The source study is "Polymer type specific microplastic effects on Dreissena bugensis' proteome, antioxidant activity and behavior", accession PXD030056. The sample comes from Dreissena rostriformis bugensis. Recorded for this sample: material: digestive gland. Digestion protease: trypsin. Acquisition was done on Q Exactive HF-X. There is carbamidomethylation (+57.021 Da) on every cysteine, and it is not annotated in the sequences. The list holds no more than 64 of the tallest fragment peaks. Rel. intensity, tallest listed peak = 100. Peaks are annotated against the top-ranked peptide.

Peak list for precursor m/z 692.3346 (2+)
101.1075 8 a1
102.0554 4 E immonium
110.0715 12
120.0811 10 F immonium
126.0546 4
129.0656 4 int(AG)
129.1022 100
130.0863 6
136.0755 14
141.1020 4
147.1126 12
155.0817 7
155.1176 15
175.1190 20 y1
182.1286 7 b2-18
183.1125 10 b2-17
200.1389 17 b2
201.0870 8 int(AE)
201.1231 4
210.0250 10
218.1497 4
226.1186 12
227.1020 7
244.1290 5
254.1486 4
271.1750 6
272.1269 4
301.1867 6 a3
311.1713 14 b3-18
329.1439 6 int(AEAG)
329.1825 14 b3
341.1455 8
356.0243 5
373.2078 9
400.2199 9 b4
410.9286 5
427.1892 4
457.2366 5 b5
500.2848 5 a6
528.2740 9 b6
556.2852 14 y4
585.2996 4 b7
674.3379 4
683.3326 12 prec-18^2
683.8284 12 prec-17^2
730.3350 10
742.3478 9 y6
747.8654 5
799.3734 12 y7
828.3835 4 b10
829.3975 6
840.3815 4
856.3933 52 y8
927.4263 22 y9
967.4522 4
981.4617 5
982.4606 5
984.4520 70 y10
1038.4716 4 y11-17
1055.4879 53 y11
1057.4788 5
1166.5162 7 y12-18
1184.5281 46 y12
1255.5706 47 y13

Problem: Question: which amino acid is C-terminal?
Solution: R (arginine).

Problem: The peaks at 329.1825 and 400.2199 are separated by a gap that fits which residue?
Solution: That is a gap of 71.0374, so it matches alanine (A) (residue mass 71.0371).

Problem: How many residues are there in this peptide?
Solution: Peptide length = 14 residues.

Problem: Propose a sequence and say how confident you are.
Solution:
1. KAEAGAGGGEFSFR | 99%

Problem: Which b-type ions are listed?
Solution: b2, b3, b4, b5, b6, b7 and b10.

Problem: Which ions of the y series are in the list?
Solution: y1, y4, y6, y7, y8, y9, y10, y11, y12 and y13.

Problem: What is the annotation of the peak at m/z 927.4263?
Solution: m/z 927.4263 is y9: the last 9 residues (AGGGEFSFR), charge 1+.

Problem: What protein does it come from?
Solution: Plectin/eS10 N-terminal domain-containing protein (DPMN_001113, A0A9D4MJB4, Dreissena polymorpha), residues 136 to 149.